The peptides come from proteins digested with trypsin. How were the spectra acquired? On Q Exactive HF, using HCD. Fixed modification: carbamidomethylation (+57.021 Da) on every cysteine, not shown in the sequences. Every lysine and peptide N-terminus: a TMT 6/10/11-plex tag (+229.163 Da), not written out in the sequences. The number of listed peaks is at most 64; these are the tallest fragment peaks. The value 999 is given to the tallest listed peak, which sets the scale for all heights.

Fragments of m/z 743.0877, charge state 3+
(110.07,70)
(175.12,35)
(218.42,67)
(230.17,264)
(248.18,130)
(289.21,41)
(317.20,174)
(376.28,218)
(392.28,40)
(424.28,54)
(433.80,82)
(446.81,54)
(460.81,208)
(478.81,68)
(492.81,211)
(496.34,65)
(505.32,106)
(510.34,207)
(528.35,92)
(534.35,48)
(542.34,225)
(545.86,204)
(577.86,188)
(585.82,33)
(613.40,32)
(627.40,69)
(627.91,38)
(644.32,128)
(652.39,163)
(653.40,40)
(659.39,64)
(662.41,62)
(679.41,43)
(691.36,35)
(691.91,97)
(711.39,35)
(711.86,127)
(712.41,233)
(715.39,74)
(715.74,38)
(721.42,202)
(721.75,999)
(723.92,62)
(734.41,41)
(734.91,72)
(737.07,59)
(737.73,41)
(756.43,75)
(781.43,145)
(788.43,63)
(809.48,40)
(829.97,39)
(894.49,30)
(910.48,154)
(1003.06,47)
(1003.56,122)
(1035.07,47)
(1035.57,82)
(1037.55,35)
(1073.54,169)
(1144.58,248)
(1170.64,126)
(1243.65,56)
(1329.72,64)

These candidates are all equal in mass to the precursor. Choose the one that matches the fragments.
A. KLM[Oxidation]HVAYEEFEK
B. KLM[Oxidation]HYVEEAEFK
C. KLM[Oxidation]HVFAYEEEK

The answer is A, KLM[Oxidation]HVAYEEFEK.

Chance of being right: 0.99
Assignments: [(110.07, "immonium H"), (230.17, "tag ion"), (376.28, "y1"), (424.28, "b3^2"), (492.81, "b4^2"), (505.32, "y2"), (542.34, "b5^2"), (577.86, "b6^2"), (652.39, "y3"), (659.39, "b7^2"), (721.75, "precursor-CH4SO^3"), (723.92, "b8^2"), (737.07, "precursor-H2O^3"), (781.43, "y4"), (788.43, "b9^2"), (910.48, "y5"), (1073.54, "y6"), (1144.58, "y7"), (1243.65, "y8")]